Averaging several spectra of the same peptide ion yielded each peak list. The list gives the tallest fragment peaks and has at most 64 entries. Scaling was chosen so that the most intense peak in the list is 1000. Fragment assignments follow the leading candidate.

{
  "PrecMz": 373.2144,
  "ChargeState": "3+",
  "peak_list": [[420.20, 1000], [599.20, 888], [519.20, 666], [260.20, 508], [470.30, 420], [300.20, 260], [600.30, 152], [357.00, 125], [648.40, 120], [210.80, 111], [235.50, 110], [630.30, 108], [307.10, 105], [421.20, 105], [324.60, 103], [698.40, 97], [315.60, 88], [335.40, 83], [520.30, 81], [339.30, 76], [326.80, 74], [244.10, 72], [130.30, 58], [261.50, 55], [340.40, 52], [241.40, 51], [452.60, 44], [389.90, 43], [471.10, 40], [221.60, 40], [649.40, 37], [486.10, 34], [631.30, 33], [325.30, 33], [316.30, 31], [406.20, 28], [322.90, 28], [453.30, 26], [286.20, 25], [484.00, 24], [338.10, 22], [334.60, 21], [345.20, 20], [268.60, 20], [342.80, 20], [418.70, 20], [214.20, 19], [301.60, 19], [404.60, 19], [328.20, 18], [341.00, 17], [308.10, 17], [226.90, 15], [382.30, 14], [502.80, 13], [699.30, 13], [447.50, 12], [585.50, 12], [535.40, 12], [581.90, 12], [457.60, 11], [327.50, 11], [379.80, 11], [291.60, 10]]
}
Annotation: y2 +C(cam)K at 307.10 | y3 +I at 420.20 | y3(2+) at 210.80 | y4 +V at 519.20 | y4(2+) at 260.20 | y5 +E at 648.40 | y5(2+) at 324.60 | b2 +KD at 244.10 | b4 +IL at 470.30 | b4(2+) at 235.50 | b5 +E at 599.20 | b5(2+) at 300.20 | b6 +V at 698.40 | b7(2+) +I at 406.20 | y5-H2O at 630.30 | y5-H2O(2+) at 315.60 | y3 M+1 at 421.20 | b4 M+1 at 471.10 | y4 M+1 at 520.30 | b5 M+1 at 600.30 | y5 M+1 at 649.40 | b6 M+1 at 699.30
ID: KDILEVIC(cam)K, probability 0.99
PTMs: carbamidomethylation on C8
Chemical formula: C49H88N12O15S
Calculated mass: 1116.6213 Da

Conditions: The biological material was derived from Escherichia coli. These are CID spectra. Fragment m/z values are accurate only to about 0.5.